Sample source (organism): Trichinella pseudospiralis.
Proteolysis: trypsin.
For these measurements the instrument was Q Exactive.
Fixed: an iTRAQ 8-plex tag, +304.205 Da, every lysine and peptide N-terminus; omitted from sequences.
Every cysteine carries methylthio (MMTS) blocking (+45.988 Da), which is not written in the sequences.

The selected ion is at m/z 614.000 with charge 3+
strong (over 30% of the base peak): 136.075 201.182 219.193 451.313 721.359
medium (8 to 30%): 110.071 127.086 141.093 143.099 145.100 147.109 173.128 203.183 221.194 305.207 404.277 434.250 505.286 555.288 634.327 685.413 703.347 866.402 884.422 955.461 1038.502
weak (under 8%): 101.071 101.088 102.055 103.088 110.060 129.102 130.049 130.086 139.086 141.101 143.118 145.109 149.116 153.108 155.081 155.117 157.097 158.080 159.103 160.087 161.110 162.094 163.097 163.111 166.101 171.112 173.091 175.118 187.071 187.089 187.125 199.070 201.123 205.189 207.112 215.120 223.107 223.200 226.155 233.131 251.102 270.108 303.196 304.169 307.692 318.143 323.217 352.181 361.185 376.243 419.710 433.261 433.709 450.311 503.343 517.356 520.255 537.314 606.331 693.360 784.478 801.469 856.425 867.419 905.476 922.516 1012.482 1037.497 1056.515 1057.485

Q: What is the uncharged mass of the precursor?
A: The expression (m/z − 1.00728) × 3 evaluates to 1838.978 Da.

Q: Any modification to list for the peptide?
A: Negative.

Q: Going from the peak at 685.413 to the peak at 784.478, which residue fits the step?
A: A difference of 99.065 is observed; it matches valine (V), residue mass 99.068.

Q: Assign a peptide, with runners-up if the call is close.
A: EAESYATVAYK
Reliability: confident
Could also be: none in contention

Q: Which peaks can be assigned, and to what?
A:
451.313 → y_1
307.692 → y_2++
685.413 → y_3
784.478 → y_4
434.250 → b_1
505.286 → b_2
634.327 → b_3
721.359 → b_4
884.422 → b_5
955.461 → b_6
1056.515 → b_7
703.347 → b_4-H2O
866.402 → b_5-H2O
1038.502 → b_7-H2O
606.331 → a_3
693.360 → a_4
856.425 → a_5
143.118 → int VA-CO
155.081 → int AT-H2O
171.112 → int VA
173.091 → int AT
173.128 → int TV-CO
201.123 → int TV
223.107 → int SY-CO
251.102 → int SY
102.055 → immonium E
136.075 → immonium Y
305.207 → whole tag

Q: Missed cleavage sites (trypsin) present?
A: Zero.

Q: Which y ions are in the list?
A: y1, y2, y3 and y4.

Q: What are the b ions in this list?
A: b1, b2, b3, b4, b5, b6 and b7.